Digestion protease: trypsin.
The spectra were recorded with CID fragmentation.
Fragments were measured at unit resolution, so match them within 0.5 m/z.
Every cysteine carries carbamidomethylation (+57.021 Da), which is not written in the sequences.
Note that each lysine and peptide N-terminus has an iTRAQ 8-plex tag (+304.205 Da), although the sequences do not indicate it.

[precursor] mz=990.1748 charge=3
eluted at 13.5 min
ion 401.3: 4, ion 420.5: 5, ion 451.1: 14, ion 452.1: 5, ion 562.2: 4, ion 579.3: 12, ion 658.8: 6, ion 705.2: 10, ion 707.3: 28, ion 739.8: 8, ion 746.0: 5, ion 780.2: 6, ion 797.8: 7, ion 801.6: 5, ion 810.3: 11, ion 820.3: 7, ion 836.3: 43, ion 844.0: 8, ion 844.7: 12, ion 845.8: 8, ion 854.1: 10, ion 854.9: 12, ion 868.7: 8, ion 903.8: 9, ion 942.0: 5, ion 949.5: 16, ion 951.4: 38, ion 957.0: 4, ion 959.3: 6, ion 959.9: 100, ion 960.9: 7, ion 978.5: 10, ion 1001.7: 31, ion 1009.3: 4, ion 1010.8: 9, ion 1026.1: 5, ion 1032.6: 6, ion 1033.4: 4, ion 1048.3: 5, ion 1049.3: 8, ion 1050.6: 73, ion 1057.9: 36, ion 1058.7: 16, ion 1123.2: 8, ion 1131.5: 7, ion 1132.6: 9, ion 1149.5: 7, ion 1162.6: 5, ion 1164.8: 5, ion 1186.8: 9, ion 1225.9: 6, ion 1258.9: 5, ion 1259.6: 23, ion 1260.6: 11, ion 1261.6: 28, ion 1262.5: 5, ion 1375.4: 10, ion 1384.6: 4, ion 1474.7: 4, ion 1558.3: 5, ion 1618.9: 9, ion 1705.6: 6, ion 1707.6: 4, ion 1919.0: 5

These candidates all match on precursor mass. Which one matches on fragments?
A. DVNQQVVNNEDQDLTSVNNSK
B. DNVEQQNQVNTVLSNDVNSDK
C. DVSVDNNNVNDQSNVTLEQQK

C
For the b and y ions, the match counts are 4 for A, 5 for B and 25 for C.

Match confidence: 0.99
Peaks accounted for:
451.1: y(1)
452.1: y(1) 13C
562.2: y(2)-NH3
579.3: y(2)
705.2: b(4)
707.3: y(3)
739.8: y(10)^2+
746.0: b(11)^2+
810.3: b(12)^2+
820.3: b(5)
836.3: y(4)
854.9: y(12)^2+
903.8: y(13)^2+
949.5: y(5)
959.9: b(15)^2+
1001.7: b(16)-H2O^2+
1010.8: b(16)^2+
1032.6: y(6)-H2O
1048.3: b(7)
1050.6: y(6)
1057.9: b(17)-H2O^2+
1132.6: y(17)^2+ or y(7)-NH3
1149.5: y(7)
1162.6: b(8)
1186.8: b(19)-H2O^2+
1225.9: y(19)^2+
1259.6: b(20)^2+
1261.6: b(9)
1262.5: b(9) 13C
1375.4: b(10)
1618.9: b(12)
1705.6: b(13)
1707.6: y(12)
1919.0: b(15)